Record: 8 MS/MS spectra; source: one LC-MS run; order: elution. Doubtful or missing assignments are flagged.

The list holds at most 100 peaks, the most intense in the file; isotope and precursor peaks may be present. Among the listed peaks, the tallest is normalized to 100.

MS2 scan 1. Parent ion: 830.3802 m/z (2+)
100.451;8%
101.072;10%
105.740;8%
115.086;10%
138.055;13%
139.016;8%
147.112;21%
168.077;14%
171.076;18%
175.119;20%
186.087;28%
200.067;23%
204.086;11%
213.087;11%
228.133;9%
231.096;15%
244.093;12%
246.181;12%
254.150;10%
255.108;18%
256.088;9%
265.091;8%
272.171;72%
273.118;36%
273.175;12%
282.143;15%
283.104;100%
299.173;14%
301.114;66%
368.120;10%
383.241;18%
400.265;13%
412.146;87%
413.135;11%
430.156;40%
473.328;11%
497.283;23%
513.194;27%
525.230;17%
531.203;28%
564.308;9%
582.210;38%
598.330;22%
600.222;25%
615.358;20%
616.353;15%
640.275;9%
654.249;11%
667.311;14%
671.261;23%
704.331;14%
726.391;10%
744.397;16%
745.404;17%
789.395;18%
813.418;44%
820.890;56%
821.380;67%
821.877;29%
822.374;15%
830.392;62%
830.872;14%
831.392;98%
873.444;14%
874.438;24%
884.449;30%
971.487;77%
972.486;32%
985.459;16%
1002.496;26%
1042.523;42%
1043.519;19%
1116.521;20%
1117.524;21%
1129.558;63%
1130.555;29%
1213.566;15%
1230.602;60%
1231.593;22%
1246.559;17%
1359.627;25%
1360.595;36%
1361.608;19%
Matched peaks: y1 at 147.112, y2 at 246.181, y3 at 383.241, y4 at 497.283, y5 at 598.330, y6 at 726.391, y7 at 813.418, y8 at 884.449, y9 at 971.487, y10 at 1042.523, y11 at 1129.558, y12 at 1230.602, b2 at 200.067, b3 at 301.114, b4 at 430.156, b5 at 531.203, y12-NH3 at 1213.566, b3-H2O at 283.104, b4-H2O at 412.146, b5-H2O at 513.194, b6-H2O at 600.222, b7-H2O at 671.261, a3 at 273.118, parent-H2O^2 at 821.380, internal TE-H2O at 213.087, internal TE at 231.096, immonium Q at 101.072, parent-H2O^2+i at 821.877, parent-H2O^2+2i at 822.374, y9+i at 972.486, y10+i at 1043.519, y11+i at 1130.555
Proposed sequence: [Formyl]-GNTETSASASQTNHVK
Probability: 90%
Other candidates: none
Intensity explained: 52%
Organism: Homo sapiens
Neutral mass: 1658.746 Da

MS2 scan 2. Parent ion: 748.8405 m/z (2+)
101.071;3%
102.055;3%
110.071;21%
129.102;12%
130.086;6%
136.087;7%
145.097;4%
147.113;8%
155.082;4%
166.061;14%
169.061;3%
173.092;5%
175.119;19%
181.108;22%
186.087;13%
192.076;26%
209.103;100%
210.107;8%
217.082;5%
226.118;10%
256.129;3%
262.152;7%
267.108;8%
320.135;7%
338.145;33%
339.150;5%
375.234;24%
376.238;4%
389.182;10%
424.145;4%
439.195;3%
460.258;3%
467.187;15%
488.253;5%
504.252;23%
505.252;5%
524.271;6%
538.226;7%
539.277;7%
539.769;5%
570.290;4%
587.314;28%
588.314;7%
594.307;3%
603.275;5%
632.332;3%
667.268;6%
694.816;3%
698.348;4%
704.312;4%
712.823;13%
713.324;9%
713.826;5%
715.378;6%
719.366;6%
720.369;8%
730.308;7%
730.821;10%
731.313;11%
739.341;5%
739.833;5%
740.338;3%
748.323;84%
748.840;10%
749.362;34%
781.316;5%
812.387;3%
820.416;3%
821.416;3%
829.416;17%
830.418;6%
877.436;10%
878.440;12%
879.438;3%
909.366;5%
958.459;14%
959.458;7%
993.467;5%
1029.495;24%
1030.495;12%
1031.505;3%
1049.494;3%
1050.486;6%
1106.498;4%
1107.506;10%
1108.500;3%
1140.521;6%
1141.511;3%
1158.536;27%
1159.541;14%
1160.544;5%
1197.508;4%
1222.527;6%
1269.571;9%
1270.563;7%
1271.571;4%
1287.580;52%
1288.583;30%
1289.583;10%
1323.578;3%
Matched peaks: y1 at 175.119, y2 at 262.152, y3 at 375.234, y5 at 587.314, y6 at 715.378, y7 at 829.416, y8 at 958.459, y9 at 1029.495, y10 at 1158.536, y11 at 1287.580, y12^2 at 712.823, b2 at 209.103, b3 at 338.145, b4 at 467.187, b5 at 538.226, b6 at 667.268, b7 at 781.316, b8 at 909.366, y5-NH3 at 570.290, y6-NH3 at 698.348, y7-NH3 at 812.387, y10-H2O at 1140.521, y11-H2O at 1269.571, y12-NH3^2 at 704.312, b3-H2O at 320.135, a2 at 181.108, a4 at 439.195, parent-H2O^2 at 739.341, parent-NH3^2 at 739.833, internal QP at 226.118, internal HE at 267.108, immonium Q at 101.071, immonium E at 102.055, immonium H at 110.071, b2+i at 210.107, b3+i at 339.150, y3+i at 376.238, y5+i at 588.314, y12^2+i at 713.324, y12^2+2i at 713.826, parent-NH3^2+i at 740.338, y7+i at 830.418, y8+i at 959.458, y9+i at 1030.495, y9+2i at 1031.505, y10+i at 1159.541, y10+2i at 1160.544, y11-H2O+i at 1270.563, y11-H2O+2i at 1271.571, y11+i at 1288.583, y11+2i at 1289.583
Proposed sequence: AHEEAENQPDLSR isolated at M+1
Probability: 99%
Other candidates: none
Intensity explained: 60%
Organism: Homo sapiens
Neutral mass: 1495.666 Da (M+1 peak)

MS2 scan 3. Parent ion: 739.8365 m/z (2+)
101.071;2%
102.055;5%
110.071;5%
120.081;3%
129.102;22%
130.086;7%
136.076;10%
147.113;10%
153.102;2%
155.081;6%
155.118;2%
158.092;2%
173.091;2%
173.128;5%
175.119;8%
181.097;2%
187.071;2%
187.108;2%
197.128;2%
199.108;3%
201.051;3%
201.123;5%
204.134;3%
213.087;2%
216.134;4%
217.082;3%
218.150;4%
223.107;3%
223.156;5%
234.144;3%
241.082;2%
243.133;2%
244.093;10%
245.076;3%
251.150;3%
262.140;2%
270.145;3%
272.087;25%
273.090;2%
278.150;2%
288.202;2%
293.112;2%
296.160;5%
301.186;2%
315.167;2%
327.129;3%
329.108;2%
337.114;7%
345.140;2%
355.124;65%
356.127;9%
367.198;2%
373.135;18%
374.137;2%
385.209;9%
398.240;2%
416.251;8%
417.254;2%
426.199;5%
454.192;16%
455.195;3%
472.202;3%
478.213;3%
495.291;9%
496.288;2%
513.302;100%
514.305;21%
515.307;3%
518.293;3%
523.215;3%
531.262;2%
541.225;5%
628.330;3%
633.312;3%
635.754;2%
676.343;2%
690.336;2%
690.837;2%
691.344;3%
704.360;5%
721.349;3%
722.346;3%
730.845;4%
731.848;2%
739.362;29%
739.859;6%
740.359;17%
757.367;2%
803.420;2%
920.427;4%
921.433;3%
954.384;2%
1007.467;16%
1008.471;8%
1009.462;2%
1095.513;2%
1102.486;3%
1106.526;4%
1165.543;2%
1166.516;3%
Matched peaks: y1 at 147.113, y2 at 218.150, y4 at 416.251, y5 at 513.302, y6 at 628.330, y7 at 757.367, y8 at 920.427, y9 at 1007.467, y10 at 1106.526, b2 at 201.051, b3 at 272.087, b4 at 373.135, b5 at 472.202, y1-H2O at 129.102, y1-NH3 at 130.086, y2-NH3 at 201.123, y3-H2O at 301.186, y4-H2O at 398.240, y5-H2O at 495.291, b4-H2O at 355.124, b5-H2O at 454.192, b6-H2O at 541.225, a3 at 244.093, a4 at 345.140, internal AT-H2O at 155.081, internal AT at 173.091, internal PT-H2O at 181.097, internal DA at 187.071, internal VS at 187.108, internal PT at 199.108, internal DP at 213.087, internal ED-CO at 217.082, internal ED at 245.076, internal PTA at 270.145, internal PPT-H2O at 278.150, internal YE at 293.112, internal PPT at 296.160, internal PPTA at 367.198, immonium E at 102.055, immonium Y at 136.076, b3+i at 273.090, b4-H2O+i at 356.127, b4+i at 374.137, y4+i at 417.254, b5-H2O+i at 455.195, y5+i at 514.305, y5+2i at 515.307, y8+i at 921.433, y9+i at 1008.471
Proposed sequence: [Formyl]-GDATVSYEDPPTAK
Probability: 90%
Other candidates: none
Intensity explained: 69%
Organism: Homo sapiens
Neutral mass: 1477.658 Da

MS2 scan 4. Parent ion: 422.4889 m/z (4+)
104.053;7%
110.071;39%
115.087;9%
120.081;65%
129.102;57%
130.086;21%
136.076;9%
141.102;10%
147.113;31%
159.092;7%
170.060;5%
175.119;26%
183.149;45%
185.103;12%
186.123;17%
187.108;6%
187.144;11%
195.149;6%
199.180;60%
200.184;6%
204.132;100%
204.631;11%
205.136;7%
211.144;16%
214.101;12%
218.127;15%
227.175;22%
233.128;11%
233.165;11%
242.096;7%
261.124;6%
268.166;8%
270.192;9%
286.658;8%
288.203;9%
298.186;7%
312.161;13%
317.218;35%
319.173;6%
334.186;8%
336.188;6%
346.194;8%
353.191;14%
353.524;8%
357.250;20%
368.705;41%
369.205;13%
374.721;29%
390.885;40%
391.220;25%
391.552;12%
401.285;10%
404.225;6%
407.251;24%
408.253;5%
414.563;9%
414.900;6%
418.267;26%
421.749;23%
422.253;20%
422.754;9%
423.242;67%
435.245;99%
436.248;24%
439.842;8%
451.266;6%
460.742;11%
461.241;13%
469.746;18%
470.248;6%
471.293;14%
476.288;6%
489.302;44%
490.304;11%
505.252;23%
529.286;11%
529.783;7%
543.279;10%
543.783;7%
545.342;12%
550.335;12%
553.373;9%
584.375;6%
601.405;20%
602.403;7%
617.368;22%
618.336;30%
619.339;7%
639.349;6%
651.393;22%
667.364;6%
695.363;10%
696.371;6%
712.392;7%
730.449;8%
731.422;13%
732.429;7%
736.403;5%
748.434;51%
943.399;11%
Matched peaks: y1 at 147.113, y2 at 204.132, y3 at 317.218, y4 at 418.267, y5 at 489.302, b1 at 185.103, b2 at 298.186, b3 at 435.245, b3^2 at 218.127, b5 at 695.363, b7^2 at 469.746, b8^2 at 543.279, y1-H2O at 129.102, y1-NH3 at 130.086, y2-H2O at 186.123, y2-NH3 at 187.108, y5-H2O at 471.293, y6-H2O at 584.375, y11-NH3^2 at 618.336, b7-H2O^2 at 460.742, a2 at 270.192, a3 at 407.251, a5 at 667.364, internal PY-CO at 233.128, internal PY at 261.124, immonium H at 110.071, immonium F at 120.081, immonium Y at 136.076, y2+i at 205.136, a3+i at 408.253, b3+i at 436.248, b7-H2O^2+i at 461.241, b7^2+i at 470.248, y5+i at 490.304, b8^2+i at 543.783, b5+i at 696.371
Proposed sequence: [Formyl]-RLHPYKDFIATLGK
Probability: 85%
Other candidates: none
Intensity explained: 46%
Organism: Homo sapiens
Neutral mass: 1685.926 Da

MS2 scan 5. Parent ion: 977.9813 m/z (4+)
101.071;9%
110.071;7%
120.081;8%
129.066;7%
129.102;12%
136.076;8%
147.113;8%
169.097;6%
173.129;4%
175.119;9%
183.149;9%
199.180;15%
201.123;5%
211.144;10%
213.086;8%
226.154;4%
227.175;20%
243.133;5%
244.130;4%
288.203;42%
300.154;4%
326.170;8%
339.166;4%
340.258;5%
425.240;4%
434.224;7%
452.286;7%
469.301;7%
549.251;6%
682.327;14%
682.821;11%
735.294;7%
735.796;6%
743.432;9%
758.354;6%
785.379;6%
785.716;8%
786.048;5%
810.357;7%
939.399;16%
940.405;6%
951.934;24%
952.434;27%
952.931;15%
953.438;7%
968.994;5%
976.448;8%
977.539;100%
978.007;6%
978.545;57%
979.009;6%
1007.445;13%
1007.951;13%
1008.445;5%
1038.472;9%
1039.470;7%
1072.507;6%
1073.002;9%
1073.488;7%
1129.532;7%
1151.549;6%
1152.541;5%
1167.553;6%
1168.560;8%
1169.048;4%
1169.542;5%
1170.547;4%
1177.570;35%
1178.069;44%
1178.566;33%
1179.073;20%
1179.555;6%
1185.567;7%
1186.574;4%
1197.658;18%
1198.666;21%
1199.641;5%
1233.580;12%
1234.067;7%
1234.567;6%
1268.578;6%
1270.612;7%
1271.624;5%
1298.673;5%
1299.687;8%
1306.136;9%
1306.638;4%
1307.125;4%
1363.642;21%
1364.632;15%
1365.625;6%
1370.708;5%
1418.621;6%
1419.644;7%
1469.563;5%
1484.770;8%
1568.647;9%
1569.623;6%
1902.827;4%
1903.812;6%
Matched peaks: y1 at 175.119, y2 at 288.203, y6 at 758.354, y11 at 1233.580, y13 at 1418.621, y17 at 1902.827, y17^2 at 951.934, y19^2 at 1072.507, y21^2 at 1177.570, y21^3 at 785.379, y24^2 at 1306.136, b2 at 227.175, b3 at 340.258, b4 at 469.301, b13 at 1185.567, b14 at 1298.673, y10-NH3 at 1129.532, y18-NH3^2 at 1007.445, b13-H2O at 1167.553, b13-NH3 at 1168.560, a2 at 199.180, internal LEG at 300.154, internal PLLQ at 452.286, immonium Q at 101.071, immonium H at 110.071, immonium Y at 136.076, y21^3+i at 785.716, y21^3+2i at 786.048, y17^2+i at 952.434, y17^2+2i at 952.931, y17^2+3i at 953.438, y18-NH3^2+i at 1007.951, y18-NH3^2+2i at 1008.445, y19^2+i at 1073.002, y21^2+i at 1178.069, y21^2+2i at 1178.566, y21^2+3i at 1179.073, b13+i at 1186.574, b14+i at 1299.687, y24^2+i at 1306.638
Proposed sequence: LLLEGQGESGGGSLGAQ[Deamidated]PLLQPSHYGQSGISMSHMDLR
Probability: 55%
Other candidates: LLLEGQGESGGGSLGAQPLLQPSHYGQSGISMSHMDLR isolated at M+1, 30%
Organism: Homo sapiens
Neutral mass: 3907.896 Da

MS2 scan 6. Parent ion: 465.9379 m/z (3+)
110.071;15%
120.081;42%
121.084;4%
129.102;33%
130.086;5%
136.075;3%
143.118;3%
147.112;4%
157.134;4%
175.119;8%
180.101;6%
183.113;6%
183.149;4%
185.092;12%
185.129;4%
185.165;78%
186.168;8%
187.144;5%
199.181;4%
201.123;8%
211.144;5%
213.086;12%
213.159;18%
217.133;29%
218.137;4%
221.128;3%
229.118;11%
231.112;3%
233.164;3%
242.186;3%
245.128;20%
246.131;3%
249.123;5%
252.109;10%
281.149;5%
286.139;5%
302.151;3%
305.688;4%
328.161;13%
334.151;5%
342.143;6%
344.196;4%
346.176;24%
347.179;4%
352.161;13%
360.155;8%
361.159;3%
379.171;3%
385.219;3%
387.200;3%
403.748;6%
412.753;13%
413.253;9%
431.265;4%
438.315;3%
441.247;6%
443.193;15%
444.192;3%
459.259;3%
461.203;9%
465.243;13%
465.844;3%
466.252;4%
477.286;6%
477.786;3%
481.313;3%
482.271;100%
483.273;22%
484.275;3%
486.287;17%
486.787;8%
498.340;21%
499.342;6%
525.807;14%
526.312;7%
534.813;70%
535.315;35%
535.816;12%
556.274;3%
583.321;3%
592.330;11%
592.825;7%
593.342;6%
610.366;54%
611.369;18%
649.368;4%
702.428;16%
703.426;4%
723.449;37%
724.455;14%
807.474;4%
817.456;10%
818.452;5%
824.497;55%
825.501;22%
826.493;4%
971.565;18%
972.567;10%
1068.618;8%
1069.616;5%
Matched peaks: y1 at 175.119, y3 at 385.219, y4 at 482.271, y5 at 610.366, y5^2 at 305.688, y6 at 723.449, y7 at 824.497, y7^2 at 412.753, y8 at 971.565, y8^2 at 486.287, y9 at 1068.618, y9^2 at 534.813, y10^2 at 592.330, b2 at 213.159, y5-NH3 at 593.342, y7-NH3 at 807.474, y7-H2O^2 at 403.748, y8-H2O^2 at 477.286, y9-H2O^2 at 525.807, y10-H2O^2 at 583.321, a2 at 185.165, internal PL-CO at 183.149, internal DP-CO at 185.092, internal LD-CO at 201.123, internal PL at 211.144, internal DP at 213.086, internal PF-CO at 217.133, internal FT-CO at 221.128, internal LD at 229.118, internal FT-H2O at 231.112, internal IK at 242.186, internal PF at 245.128, internal FT at 249.123, internal PFT at 346.176, internal DPF at 360.155, internal PFTI at 459.259, internal DPFT at 461.203, immonium F at 120.081, immonium F+i at 121.084, a2+i at 186.168, internal PF-CO+i at 218.137, internal PF+i at 246.131, internal PFT+i at 347.179, internal DPF+i at 361.159, y7^2+i at 413.253, y8-H2O^2+i at 477.786, y4+i at 483.273, y4+2i at 484.275, y8^2+i at 486.787, y9-H2O^2+i at 526.312, y9^2+i at 535.315, y9^2+2i at 535.816, y5+i at 611.369, y6+i at 724.455, y7+i at 825.501, y8+i at 972.567, y9+i at 1069.616
Proposed sequence: VLDPFTIKPLD[Dehydrated]R
Probability: 90%
Other candidates: none
Intensity explained: 76%
Organism: Homo sapiens
Neutral mass: 1394.792 Da

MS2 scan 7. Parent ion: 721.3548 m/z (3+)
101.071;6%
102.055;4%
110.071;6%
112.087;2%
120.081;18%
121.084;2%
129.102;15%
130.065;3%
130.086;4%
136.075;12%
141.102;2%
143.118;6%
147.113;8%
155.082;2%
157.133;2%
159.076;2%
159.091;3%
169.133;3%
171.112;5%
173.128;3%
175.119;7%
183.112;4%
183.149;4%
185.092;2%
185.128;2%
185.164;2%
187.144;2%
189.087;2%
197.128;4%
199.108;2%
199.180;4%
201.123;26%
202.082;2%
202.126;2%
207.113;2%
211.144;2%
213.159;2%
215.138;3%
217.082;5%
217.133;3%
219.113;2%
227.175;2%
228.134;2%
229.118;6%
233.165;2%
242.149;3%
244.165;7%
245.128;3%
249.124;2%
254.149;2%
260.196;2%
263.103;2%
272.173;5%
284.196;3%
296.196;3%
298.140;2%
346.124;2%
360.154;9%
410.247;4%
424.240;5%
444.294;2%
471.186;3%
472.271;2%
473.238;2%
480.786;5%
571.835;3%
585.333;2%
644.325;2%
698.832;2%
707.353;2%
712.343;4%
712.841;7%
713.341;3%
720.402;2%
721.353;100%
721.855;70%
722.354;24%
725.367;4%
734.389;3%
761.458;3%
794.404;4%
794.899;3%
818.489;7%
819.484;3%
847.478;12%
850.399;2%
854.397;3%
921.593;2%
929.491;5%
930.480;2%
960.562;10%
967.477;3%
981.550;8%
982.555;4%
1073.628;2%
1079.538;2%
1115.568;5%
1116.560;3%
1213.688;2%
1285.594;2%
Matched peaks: y1 at 147.113, y2 at 260.196, y5 at 585.333, y8 at 929.491, y9 at 1115.568, y13^2 at 794.404, b2 at 229.118, y1-H2O at 129.102, y1-NH3 at 130.086, y14-NH3^2 at 850.399, b3-H2O at 298.140, a2 at 201.123, internal SEE at 346.124, internal PFD at 360.154, internal PFDI at 473.238, immonium E at 102.055, immonium H at 110.071, immonium F at 120.081, immonium W at 159.091, immonium F+i at 121.084, a2+i at 202.126, y13^2+i at 794.899
Proposed sequence: DLSEEPFDIWGTWHSTLK isolated at M+1
Probability: 90%
Other candidates: none
Intensity explained: 22%
Organism: Homo sapiens
Neutral mass: 2161.043 Da (M+1 peak)

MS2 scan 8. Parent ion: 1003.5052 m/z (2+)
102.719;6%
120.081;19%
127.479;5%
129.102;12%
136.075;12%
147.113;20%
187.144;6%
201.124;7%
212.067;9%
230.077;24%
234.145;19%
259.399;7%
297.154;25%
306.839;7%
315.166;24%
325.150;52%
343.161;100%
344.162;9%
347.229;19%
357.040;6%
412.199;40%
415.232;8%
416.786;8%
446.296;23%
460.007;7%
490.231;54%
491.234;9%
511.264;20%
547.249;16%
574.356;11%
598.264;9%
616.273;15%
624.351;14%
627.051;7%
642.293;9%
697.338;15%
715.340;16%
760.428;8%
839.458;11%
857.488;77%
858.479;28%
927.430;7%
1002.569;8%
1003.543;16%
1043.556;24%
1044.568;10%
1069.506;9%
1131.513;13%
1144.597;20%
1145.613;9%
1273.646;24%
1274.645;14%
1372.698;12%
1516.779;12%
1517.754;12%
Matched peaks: y1 at 147.113, y2 at 234.145, y3 at 347.229, y4 at 446.296, y5 at 574.356, y6 at 760.428, y7 at 857.488, y8 at 1043.556, y10 at 1273.646, y13 at 1516.779, b2 at 230.077, b3 at 343.161, b4 at 490.231, b5 at 547.249, y1-H2O at 129.102, b2-H2O at 212.067, b3-H2O at 325.150, b6-H2O at 616.273, b7-H2O at 715.340, b10-H2O at 1131.513, a3 at 315.166, internal SL at 201.124, internal PWQ at 412.199, internal PWQV at 511.264, internal PWQVL at 624.351, immonium F at 120.081, b3+i at 344.162, b4+i at 491.234, y8+i at 1044.568, y10+i at 1274.645
Proposed sequence: [Formyl]-NSLFGSVETWPWQVLSK
Probability: 90%
Other candidates: none
Intensity explained: 73%
Organism: Homo sapiens
Neutral mass: 2004.996 Da

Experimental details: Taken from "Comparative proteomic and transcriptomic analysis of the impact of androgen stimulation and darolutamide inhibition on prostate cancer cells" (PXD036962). Material from Homo sapiens was analysed. Conditions of this sample: strain: VCaP; material: prostate cancer cell line. Enzyme: trypsin. Spectra from Q Exactive Plus, fragmentation method HCD.